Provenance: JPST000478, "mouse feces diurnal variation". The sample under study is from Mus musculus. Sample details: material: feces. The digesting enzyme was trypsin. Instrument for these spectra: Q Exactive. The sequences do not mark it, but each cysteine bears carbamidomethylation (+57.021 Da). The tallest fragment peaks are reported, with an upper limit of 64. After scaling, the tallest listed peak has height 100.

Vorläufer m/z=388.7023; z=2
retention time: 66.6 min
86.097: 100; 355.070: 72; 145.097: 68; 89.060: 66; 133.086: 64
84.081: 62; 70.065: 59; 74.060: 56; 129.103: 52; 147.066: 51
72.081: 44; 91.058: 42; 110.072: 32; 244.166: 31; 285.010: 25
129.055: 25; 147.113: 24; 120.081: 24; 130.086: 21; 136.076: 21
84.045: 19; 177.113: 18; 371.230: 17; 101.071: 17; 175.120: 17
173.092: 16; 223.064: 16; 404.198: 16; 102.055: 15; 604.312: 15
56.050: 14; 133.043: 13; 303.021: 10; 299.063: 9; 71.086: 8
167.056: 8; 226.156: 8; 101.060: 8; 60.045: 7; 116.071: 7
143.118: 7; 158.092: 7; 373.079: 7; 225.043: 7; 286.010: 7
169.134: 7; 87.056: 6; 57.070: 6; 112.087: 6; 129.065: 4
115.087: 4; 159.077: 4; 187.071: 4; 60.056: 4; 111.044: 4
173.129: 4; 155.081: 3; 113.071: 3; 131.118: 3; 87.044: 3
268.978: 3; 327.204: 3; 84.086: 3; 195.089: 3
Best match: TASLCPK (80%)
Peak annotations: 147.113 y1+ +K | 244.166 y2+ +P | 404.198 y3+ +C | 604.312 y5+ +SL | 173.092 b2+ +TA | 129.103 y1-H2O+ | 130.086 y1-NH3+ | 226.156 y2-H2O+ | 155.081 b2-H2O+ | 74.060 a1+ | 145.097 a2+ | 60.045 Imm-S | 70.065 Imm-P | 84.081 Imm-K-NH3 | 86.097 Imm-L/I | 133.043 Imm-C(cam)